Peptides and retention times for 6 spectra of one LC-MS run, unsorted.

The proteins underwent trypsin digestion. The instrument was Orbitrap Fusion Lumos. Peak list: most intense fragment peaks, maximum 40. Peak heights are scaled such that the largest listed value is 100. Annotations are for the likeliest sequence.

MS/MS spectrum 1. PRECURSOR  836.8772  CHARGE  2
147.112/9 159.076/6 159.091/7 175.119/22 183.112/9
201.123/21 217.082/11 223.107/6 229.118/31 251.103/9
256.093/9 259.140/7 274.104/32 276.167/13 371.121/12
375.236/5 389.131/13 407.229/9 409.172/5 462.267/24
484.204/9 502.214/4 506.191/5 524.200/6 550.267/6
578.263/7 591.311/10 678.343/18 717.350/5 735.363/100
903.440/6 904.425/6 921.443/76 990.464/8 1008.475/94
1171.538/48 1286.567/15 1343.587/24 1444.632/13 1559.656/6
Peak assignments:
175.119  y1
276.167  y2
375.236  y3
462.267  y4
591.311  y5
678.343  y6
735.363  y7
921.443  y8
1008.475  y9
1171.538  y10
1286.567  y11
1343.587  y12
1444.632  y13
1559.656  y14
229.118  b2
502.214  b5
259.140  y2-NH3
717.350  y7-H2O
903.440  y8-H2O
990.464  y9-H2O
484.204  b5-H2O
201.123  a2
159.076  int(TG)
217.082  int(DT)
223.107  int(YS-CO)
251.103  int(YS)
256.093  int(DTG-H2O)
274.104  int(DTG)
389.131  int(DTGN(deam))
159.091  imm(W)
Candidate: LDTGN(deam)YSWGSESVTR - confident
Elution time: 43.2 minutes

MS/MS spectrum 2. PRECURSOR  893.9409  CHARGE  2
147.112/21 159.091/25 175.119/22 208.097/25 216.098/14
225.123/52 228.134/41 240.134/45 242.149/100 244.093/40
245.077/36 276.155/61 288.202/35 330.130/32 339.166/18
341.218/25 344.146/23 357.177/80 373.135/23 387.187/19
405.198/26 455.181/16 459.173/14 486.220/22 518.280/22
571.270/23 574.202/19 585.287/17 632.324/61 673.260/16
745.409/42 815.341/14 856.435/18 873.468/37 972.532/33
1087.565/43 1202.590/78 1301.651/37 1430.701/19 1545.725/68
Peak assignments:
276.155  y2
405.198  y3
518.280  y4
632.324  y5
745.409  y6
873.468  y7
972.532  y8
1087.565  y9
1202.590  y10
1301.651  y11
1430.701  y12
1545.725  y13
242.149  b2
357.177  b3
486.220  b4
585.287  b5
815.341  b7
387.187  y3-H2O
856.435  y7-NH3
225.123  b2-NH3
339.166  b3-H2O
216.098  int(QD-CO)
228.134  int(VQ)
244.093  int(QD)
245.077  int(DE)
330.130  int(VDD)
341.218  int(VQL)
344.146  int(DEV)
373.135  int(QDE)
459.173  int(DEVD)
Candidate: LQDEVDDVQLNLEKE - confident
Elution time: 46.3 minutes

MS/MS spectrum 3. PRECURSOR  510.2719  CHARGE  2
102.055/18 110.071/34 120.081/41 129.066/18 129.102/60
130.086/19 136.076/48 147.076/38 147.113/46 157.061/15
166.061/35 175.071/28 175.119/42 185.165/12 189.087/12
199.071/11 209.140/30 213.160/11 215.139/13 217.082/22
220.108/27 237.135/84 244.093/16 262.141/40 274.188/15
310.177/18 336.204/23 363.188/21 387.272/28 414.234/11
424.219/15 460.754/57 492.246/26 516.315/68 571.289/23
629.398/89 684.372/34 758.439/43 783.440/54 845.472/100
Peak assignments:
175.119  y1
274.188  y2
387.272  y3
516.315  y4
629.398  y5
758.439  y6
845.472  y7
175.071  b2
414.234  y7-H2O^2+
157.061  b2-H2O
244.093  b3-H2O
147.076  a2
102.055  imm(E)
Candidate: SSSELEIVR - confident
Elution time: 31.6 minutes

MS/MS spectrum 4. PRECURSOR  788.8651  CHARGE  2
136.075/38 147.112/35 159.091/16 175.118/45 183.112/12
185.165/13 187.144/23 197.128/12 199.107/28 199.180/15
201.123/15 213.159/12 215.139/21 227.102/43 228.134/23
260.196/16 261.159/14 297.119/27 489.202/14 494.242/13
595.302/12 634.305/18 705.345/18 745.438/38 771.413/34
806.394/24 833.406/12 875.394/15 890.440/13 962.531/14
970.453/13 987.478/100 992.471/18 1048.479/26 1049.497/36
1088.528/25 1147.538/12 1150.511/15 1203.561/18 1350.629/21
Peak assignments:
175.118  y1
595.302  y4
833.406  y6
890.440  y7
987.478  y8
494.242  y8^2+
1088.528  y9
1203.561  y10
1350.629  y11
227.102  b2
489.202  b4
970.453  y8-NH3
199.107  a2
159.091  imm(W)
Candidate: PEFDTPGHTFSWR - confident
Elution time: 46.9 minutes

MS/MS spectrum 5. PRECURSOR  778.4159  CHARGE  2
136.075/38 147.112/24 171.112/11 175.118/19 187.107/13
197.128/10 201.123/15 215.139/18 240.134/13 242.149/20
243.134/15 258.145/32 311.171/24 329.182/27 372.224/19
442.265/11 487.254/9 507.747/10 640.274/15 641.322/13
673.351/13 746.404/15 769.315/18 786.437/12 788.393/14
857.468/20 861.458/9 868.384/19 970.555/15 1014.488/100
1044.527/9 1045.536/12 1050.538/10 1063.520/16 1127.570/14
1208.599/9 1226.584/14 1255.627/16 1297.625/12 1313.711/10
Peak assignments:
147.112  y1
372.224  y4
487.254  y5
673.351  y7
786.437  y8
857.468  y9
970.555  y10
1313.711  y15
243.134  b2
201.123  y2-NH3
215.139  a2
242.149  int(GAL)
329.182  int(SGAL)
Candidate: LEAGSGALALSVDGPAK - fairly confident
Elution time: 43.3 minutes

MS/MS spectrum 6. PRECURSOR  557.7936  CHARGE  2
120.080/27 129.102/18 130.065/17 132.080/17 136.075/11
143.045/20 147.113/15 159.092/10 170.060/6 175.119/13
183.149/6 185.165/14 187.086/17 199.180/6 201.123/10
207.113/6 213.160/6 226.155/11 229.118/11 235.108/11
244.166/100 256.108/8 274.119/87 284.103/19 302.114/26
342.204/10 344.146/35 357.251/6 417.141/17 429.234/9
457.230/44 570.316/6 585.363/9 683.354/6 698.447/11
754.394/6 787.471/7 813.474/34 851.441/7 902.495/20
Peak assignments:
147.113  y1
244.166  y2
357.251  y3
585.363  y5
698.447  y6
813.474  y7
302.114  b2
417.141  b3
129.102  y1-H2O
226.155  y2-H2O
284.103  b2-H2O
274.119  a2
201.123  int(N(deam)I-CO)
229.118  int(N(deam)I)
342.204  int(IDL)
344.146  int(N(deam)ID)
457.230  int(N(deam)IDL)
159.092  imm(W)
Candidate: DWN(deam)IDLIPK - confident
Elution time: 60.7 minutes